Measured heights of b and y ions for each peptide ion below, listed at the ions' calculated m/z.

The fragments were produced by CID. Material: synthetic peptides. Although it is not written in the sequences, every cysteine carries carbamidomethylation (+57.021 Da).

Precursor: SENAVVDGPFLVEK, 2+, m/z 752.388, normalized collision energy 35
Masse 217.082 Int. 1 "b2"
Masse 276.155 Int. 5 "y2"
Masse 331.125 Int. 4 "b3"
Masse 375.224 Int. 8 "y3"
Masse 395.229 Int. 1 "y7 2+"
Masse 402.162 Int. 17 "b4"
Masse 488.308 Int. 3 "y4"
Masse 501.230 Int. 29 "b5"
Masse 502.277 Int. 5 "y9 2+"
Masse 551.811 Int. 1 "y10 2+"
Masse 587.329 Int. 1 "y11 2+"
Masse 600.299 Int. 18 "b6"
Masse 635.376 Int. 1 "y5"
Masse 644.351 Int. 7 "y12 2+"
Masse 708.872 Int. 1 "y13 2+"
Masse 715.326 Int. 17 "b7"
Masse 732.429 Int. 9 "y6"
Masse 772.347 Int. 3 "b8"
Masse 789.451 Int. 37 "y7"
Masse 869.400 Int. 1 "b9"
Masse 904.477 Int. 60 "y8"
Masse 1003.546 Int. 100 "y9"
Masse 1016.468 Int. 2 "b10"
Masse 1102.614 Int. 24 "y10"
Masse 1129.552 Int. 7 "b11"
Masse 1173.651 Int. 4 "y11"
Masse 1228.621 Int. 9 "b12"
Masse 1287.694 Int. 2 "y12"
Masse 1357.663 Int. 3 "b13"

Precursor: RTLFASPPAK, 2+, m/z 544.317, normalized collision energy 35
Masse 218.150 Int. 2 "y2"
Masse 258.156 Int. 1 "b2"
Masse 295.176 Int. 1 "b5 2+"
Masse 315.203 Int. 15 "y3"
Masse 338.692 Int. 2 "b6 2+"
Masse 359.200 Int. 3 "y7 2+"
Masse 371.240 Int. 3 "b3"
Masse 387.219 Int. 7 "b7 2+"
Masse 412.255 Int. 75 "y4"
Masse 435.745 Int. 10 "b8 2+"
Masse 466.266 Int. 1 "y9 2+"
Masse 471.264 Int. 4 "b9 2+"
Masse 499.287 Int. 12 "y5"
Masse 518.309 Int. 7 "b4"
Masse 570.325 Int. 4 "y6"
Masse 589.346 Int. 20 "b5"
Masse 676.378 Int. 100 "b6"
Masse 717.393 Int. 3 "y7"
Masse 773.430 Int. 3 "b7"
Masse 830.477 Int. 2 "y8"
Masse 931.525 Int. 8 "y9"
Masse 941.520 Int. 47 "b9"

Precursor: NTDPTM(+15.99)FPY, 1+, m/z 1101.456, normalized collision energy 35
Masse 331.125 Int. 1 "b3"
Masse 426.202 Int. 2 "y3"
Masse 428.178 Int. 1 "b4"
Masse 529.225 Int. 1 "b5"
Masse 573.238 Int. 2 "y4"
Masse 674.285 Int. 1 "y5"
Masse 676.261 Int. 11 "b6"
Masse 771.338 Int. 33 "y6"
Masse 823.329 Int. 100 "b7"
Masse 886.365 Int. 8 "y7"
Masse 920.382 Int. 5 "b8"
Masse 987.413 Int. 2 "y8"

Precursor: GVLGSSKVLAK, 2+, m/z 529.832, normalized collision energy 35
Masse 157.097 Int. 1 "b2"
Masse 218.150 Int. 5 "y2"
Masse 270.181 Int. 4 "b3"
Masse 315.184 Int. 1 "b7 2+"
Masse 323.218 Int. 1 "y6 2+"
Masse 327.203 Int. 2 "b4"
Masse 331.234 Int. 4 "y3"
Masse 364.719 Int. 1 "b8 2+"
Masse 366.734 Int. 3 "y7 2+"
Masse 395.245 Int. 15 "y8 2+"
Masse 414.235 Int. 5 "b5"
Masse 421.261 Int. 1 "b9 2+"
Masse 430.302 Int. 6 "y4"
Masse 451.787 Int. 100 "y9 2+"
Masse 456.779 Int. 2 "b10 2+"
Masse 501.267 Int. 6 "b6"
Masse 501.321 Int. 6 "y10 2+"
Masse 558.397 Int. 3 "y5"
Masse 629.362 Int. 3 "b7"
Masse 645.429 Int. 7 "y6"
Masse 728.430 Int. 5 "b8"
Masse 732.461 Int. 11 "y7"
Masse 789.483 Int. 36 "y8"
Masse 841.514 Int. 7 "b9"
Masse 902.567 Int. 14 "y9"
Masse 912.551 Int. 9 "b10"

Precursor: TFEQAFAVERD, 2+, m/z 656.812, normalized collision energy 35
Masse 249.123 Int. 15 "b2"
Masse 290.146 Int. 15 "y2"
Masse 295.151 Int. 1 "y5 2+"
Masse 378.166 Int. 10 "b3"
Masse 404.203 Int. 1 "y7 2+"
Masse 419.188 Int. 64 "y3"
Masse 468.233 Int. 3 "y8 2+"
Masse 506.225 Int. 13 "b4"
Masse 518.257 Int. 54 "y4"
Masse 532.754 Int. 20 "y9 2+"
Masse 577.262 Int. 33 "b5"
Masse 589.294 Int. 77 "y5"
Masse 590.293 Int. 100 "b10 2+"
Masse 606.288 Int. 10 "y10 2+"
Masse 724.330 Int. 25 "b6"
Masse 736.362 Int. 69 "y6"
Masse 795.367 Int. 32 "b7"
Masse 807.400 Int. 33 "y7"
Masse 894.436 Int. 35 "b8"
Masse 935.458 Int. 30 "y8"
Masse 1023.478 Int. 13 "b9"
Masse 1064.501 Int. 42 "y9"
Masse 1179.579 Int. 1 "b10"

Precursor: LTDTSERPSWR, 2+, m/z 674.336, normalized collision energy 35
Masse 215.139 Int. 1 "b2"
Masse 330.166 Int. 1 "b3"
Masse 351.196 Int. 13 "y5 2+"
Masse 361.198 Int. 2 "y2"
Masse 402.198 Int. 1 "b7 2+"
Masse 415.717 Int. 1 "y6 2+"
Masse 431.214 Int. 2 "b4"
Masse 448.230 Int. 1 "y3"
Masse 450.725 Int. 1 "b8 2+"
Masse 459.233 Int. 2 "y7 2+"
Masse 509.757 Int. 100 "y8 2+"
Masse 518.246 Int. 1 "b5"
Masse 545.283 Int. 35 "y4"
Masse 567.270 Int. 8 "y9 2+"
Masse 617.794 Int. 3 "y10 2+"
Masse 647.288 Int. 3 "b6"
Masse 701.384 Int. 10 "y5"
Masse 803.389 Int. 16 "b7"
Masse 830.427 Int. 1 "y6"
Masse 900.442 Int. 7 "b8"
Masse 917.459 Int. 1 "y7"
Masse 987.474 Int. 2 "b9"
Masse 1018.506 Int. 1 "y8"
Masse 1133.533 Int. 1 "y9"
Masse 1173.553 Int. 8 "b10"